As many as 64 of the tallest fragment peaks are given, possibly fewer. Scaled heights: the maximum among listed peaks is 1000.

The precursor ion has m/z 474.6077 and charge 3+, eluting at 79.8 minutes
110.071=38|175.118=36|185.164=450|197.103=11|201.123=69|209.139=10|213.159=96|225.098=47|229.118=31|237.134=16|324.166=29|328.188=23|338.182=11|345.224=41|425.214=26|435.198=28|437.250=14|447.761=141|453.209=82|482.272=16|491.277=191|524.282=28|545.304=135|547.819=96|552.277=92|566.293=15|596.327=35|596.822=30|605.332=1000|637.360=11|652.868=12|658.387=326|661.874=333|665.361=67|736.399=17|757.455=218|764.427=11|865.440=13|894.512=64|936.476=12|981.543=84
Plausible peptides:
1. VIDISHVLAEAVR (prob. 99%)
PTMs: none
Matched intensity: 94%
Bond coverage: 10 of 12
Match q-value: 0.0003
Neutral mass: 1420.801 Da
Order taken from the database: A9-E10, A11-V12
Fragment assignments:
  605.33 y11++
  185.16 a2
  661.87 y12++
  658.39 y6
  757.46 y7
  491.28 y9++
  447.76 y8++
  545.30 y5
  547.82 y10++
  213.16 b2
  981.54 y9
  453.21 internal-DISH
  201.12 internal-IS
  665.36 b6
  894.51 y8
  225.10 internal-SH
  345.22 y3
  110.07 imm(H)
  175.12 y1
  596.33 y11-H2O++
  229.12 internal-ID
  596.82 y11-NH3++
  324.17 internal-SHV
  328.19 b3
  482.27 y9-H2O++
  237.13 internal-HV
  437.25 internal-ISHV
  652.87 y12-H2O++
  197.10 internal-SH-CO
  764.43 b7
  338.18 internal-ISH
  209.14 internal-HV-CO

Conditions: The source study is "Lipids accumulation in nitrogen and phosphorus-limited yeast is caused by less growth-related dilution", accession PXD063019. The study's record names Yarrowia lipolytica and Rhodotorula toruloides. Recorded for this sample: strain: IFO0880; material: cells; method: label-free data-dependent acquisition, Orbitrap Fusion Lumos. For digestion, trypsin was used. The data were collected using HCD fragmentation.